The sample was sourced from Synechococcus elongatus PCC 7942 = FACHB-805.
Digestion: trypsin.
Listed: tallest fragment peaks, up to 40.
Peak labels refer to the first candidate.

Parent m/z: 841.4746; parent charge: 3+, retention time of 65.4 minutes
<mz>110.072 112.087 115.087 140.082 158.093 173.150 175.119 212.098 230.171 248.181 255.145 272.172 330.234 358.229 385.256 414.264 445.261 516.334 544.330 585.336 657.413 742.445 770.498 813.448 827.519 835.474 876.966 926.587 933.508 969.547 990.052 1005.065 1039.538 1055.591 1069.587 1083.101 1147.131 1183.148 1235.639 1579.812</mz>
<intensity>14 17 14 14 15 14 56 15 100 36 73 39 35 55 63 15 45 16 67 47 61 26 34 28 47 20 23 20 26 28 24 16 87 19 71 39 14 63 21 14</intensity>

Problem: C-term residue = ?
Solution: Arginine, symbol R.

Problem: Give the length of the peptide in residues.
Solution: Peptide length = 22 residues.

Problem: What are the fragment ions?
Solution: 175.119: y1, 272.172: y2, 385.256: y3, 585.336: y5, 813.448: y7, 1039.538: y9, 876.966: y17^2, 933.508: y18^2, 990.052: y19^2, 1083.101: y21^2, 358.229: b1, 445.261: b2, 544.330: b3, 657.413: b4, 770.498: b5, 827.519: b6, 926.587: b7, 742.445: b13^2, 969.547: b17^2, 1005.065: b18^2, 1069.587: b19^2, 158.093: y1-NH3, 255.145: y2-NH3, 1235.639: y11-NH3, 1579.812: y15-NH3, 330.234: a1, 516.334: a3, 835.474: precursor-H2O^3, 112.087: imm R-NH3, 230.171: intact tag

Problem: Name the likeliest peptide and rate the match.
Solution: [TMT6plex]-QSVILGVSSGLGRPEVEAELPR (confidence 99%)

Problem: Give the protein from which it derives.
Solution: Transcription termination/antitermination protein NusA (nusA, Q31LL7), residues 165 to 186 (other genes whose proteins hold it: 1).

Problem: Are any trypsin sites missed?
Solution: No.